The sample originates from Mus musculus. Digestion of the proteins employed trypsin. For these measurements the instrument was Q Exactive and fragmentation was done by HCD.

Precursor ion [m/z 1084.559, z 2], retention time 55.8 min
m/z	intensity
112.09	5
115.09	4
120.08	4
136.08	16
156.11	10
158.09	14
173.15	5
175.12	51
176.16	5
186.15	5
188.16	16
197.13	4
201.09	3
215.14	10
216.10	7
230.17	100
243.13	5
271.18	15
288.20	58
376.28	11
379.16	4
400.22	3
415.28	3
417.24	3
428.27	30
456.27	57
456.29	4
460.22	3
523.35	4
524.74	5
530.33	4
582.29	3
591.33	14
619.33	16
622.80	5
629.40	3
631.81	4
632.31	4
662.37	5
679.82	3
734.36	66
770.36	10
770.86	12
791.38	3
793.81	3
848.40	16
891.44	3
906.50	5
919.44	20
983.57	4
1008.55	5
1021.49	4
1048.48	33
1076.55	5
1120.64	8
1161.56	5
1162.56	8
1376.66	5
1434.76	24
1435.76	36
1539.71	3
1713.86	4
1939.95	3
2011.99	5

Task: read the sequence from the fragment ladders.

The neutral mass of the precursor (m/z 1084.559, 2+) is 2167.103 Da.

y series, read from the C-terminus, starting from water plus a proton (19.018):
y1 175.12: +156.10 = R
y2 288.20: +113.08 = L/I
y3 417.24: +129.04 = E
y4 530.33: +113.09 = L/I
y5 629.40: +99.07 = V
y7 906.50: +277.10 = perhaps N + Y (order unknown)
y9 1120.64: +214.14 = perhaps L/I + T (order unknown)
y(n) 1434.76: +314.12 = perhaps Q + W (order unknown)
Difference between MH+ and the last y ion: 733.35 = an unassigned stretch

b series | from N-terminus | start H+ (1.007):
b2 456.27: +455.26 = perhaps E + P, after taking off the terminal +229.16 (order unknown)
b3 619.33: +163.06 = Y
b4 734.36: +115.03 = D
b5 791.38: +57.02 = G
b6 848.40: +57.02 = G
b7 919.44: +71.04 = A
b8 1048.48: +129.04 = E
b9 1161.56: +113.08 = L/I
b11 1376.66: +215.10 = perhaps N + T, or Q + S (order unknown)
b12 1539.71: +163.05 = Y

Given the precursor mass, the b ion at 1161.56 and the y ion at 906.50 break bonds that are 101.06 apart: T
Given the precursor mass, the b ion at 1376.66 and the y ion at 906.50 break bonds that are 114.04 apart: N

Sequence with mass gaps: {455.26}YDGGAELTNYVLELR. Any L could be I.

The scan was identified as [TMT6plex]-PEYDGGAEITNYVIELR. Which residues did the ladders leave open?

455.26: [TMT6plex]-PE, 455.258 by calculation
Total: 2167.100 Da calculated, 2167.103 Da from the precursor.

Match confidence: 99%
Assigned peaks:
- 175.12: y1
- 288.20: y2
- 417.24: y3
- 530.33: y4
- 629.40: y5
- 906.50: y7
- 1120.64: y9
- 1434.76: y13
- 456.27: b2
- 619.33: b3
- 734.36: b4
- 791.38: b5
- 848.40: b6
- 919.44: b7
- 1048.48: b8
- 1161.56: b9
- 1376.66: b11
- 1539.71: b12
- 158.09: y1-NH3
- 271.18: y2-NH3
- 400.22: y3-NH3
- 428.27: a2
- 591.33: a3
- 891.44: a7
- 197.13: int(IT-H2O)
- 201.09: int(AE)
- 215.14: int(IT)
- 216.10: int(TN)
- 243.13: int(EI)
- 379.16: int(TNY)
- 112.09: imm(R-NH3)
- 136.08: imm(Y)
- 230.17: cleaved tag
- 1435.76: y13+i